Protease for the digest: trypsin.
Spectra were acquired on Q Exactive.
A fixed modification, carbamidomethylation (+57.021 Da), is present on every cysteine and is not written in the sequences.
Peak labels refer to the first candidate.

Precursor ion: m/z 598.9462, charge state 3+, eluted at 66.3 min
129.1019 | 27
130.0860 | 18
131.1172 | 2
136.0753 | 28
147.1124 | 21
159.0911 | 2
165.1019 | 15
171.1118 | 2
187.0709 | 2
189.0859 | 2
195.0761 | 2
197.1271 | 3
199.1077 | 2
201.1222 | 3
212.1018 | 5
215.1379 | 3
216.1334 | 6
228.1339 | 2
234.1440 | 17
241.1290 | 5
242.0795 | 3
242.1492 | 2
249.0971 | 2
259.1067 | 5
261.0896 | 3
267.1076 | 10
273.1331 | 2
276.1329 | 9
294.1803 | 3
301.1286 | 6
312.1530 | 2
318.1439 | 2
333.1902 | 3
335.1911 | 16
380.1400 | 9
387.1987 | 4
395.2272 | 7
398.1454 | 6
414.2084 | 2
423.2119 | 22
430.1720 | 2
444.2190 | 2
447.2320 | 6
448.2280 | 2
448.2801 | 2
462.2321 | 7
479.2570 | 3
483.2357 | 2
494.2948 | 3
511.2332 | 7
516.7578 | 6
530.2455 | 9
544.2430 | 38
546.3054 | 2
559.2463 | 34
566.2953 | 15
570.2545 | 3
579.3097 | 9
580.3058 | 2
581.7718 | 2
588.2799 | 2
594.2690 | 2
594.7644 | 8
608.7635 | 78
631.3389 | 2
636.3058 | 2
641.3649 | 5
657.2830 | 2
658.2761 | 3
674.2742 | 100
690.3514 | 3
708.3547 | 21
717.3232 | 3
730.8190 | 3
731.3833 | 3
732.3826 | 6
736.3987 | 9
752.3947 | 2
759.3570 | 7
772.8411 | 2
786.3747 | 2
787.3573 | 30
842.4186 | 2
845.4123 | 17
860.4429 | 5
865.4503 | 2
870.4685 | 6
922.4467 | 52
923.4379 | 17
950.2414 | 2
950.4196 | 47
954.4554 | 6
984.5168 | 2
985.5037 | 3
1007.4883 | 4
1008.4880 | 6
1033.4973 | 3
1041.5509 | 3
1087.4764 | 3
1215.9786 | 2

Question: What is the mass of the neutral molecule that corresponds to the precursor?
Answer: That works out to 1793.817 Da: (m/z − 1.00728) × 3.

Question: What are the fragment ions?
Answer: y1 at 147.1124, y2 at 234.1440, y3 at 335.1911, y4 at 448.2801, y5 at 579.3097, y6 at 708.3547, y7 at 845.4123, y7(2+) at 423.2119, y8 at 1008.4880, b3 at 387.1987, b4 at 444.2190, b5 at 559.2463, b6 at 674.2742, b7 at 787.3573, b8 at 950.4196, b9 at 1087.4764, b9(2+) at 544.2430, b10(2+) at 608.7635, b12(2+) at 730.8190, y1-H2O at 129.1019, y1-NH3 at 130.0860, y2-H2O at 216.1334, y6-H2O at 690.3514, y7-H2O(2+) at 414.2084, b2-NH3 at 241.1290, b13-NH3(2+) at 772.8411, a7 at 759.3570, internal EG at 187.0709, internal TS at 189.0859, internal IT-H2O at 197.1271, internal IT at 215.1379, internal HE-H2O at 249.0971, internal EM at 261.0896, internal HE at 267.1076, internal YH-CO at 273.1331, internal YH at 301.1286, internal HEM-H2O at 380.1400, internal HEM at 398.1454, internal YHE at 430.1720, internal HEMI at 511.2332, Y immonium at 136.0753

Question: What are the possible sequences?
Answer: TREGN[+0.9840]DLYHEMITSK [99%]

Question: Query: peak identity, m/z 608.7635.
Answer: That peak, m/z 608.7635, is b10(2+): the first 10 residues (TREGNDLYHE), charge 2+.

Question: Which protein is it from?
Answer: ATP synthase subunit beta (MEDL_31158, A0A8S3S6H1), residues 218 to 232; number of other genes with the same peptide: 1.

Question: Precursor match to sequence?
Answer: Compared with the calculated m/z (598.9491), the error amounts to -4.8 ppm.

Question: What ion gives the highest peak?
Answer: The peak at m/z 674.2742 belongs to b6, i.e. the first 6 residues (TREGND), charge 1+.